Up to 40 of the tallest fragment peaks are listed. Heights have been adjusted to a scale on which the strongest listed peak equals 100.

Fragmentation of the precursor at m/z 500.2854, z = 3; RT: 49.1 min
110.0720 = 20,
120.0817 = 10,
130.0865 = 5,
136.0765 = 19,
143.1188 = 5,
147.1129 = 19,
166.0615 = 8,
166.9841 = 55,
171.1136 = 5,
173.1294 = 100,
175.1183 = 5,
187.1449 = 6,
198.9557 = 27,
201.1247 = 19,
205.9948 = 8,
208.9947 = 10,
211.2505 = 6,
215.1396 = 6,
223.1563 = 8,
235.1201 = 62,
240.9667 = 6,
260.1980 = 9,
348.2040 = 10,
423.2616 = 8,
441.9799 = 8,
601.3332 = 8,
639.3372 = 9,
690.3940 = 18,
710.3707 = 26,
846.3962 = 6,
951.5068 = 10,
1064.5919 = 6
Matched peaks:
m/z 147.1129: y1
m/z 260.1980: y2
m/z 423.2616: y3
m/z 639.3372: y5
m/z 710.3707: y6
m/z 951.5068: y9
m/z 1064.5919: y10
m/z 601.3332: y11++
m/z 201.1247: b2
m/z 690.3940: b7
m/z 130.0865: y1-NH3
m/z 173.1294: a2
m/z 143.1188: internal AV-CO
m/z 171.1136: internal AV
m/z 235.1201: internal PH
m/z 348.2040: internal LPH
m/z 110.0720: imm H
m/z 136.0765: imm Y
Sequences that fit:
* SLPHIAAVASEYIK - 0.99
Chemical formula: C69H111N17O20
Theoretical neutral mass: 1497.8191 Da
Share of listed intensity explained: 68%
Species: Dictyostelium discoideum
Observed mass: 1497.834 Da

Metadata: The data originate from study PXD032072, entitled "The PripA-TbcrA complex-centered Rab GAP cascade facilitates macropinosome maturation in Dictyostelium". The sample was sourced from Dictyostelium discoideum. Proteolysis: trypsin. Acquisition: HCD on Q Exactive.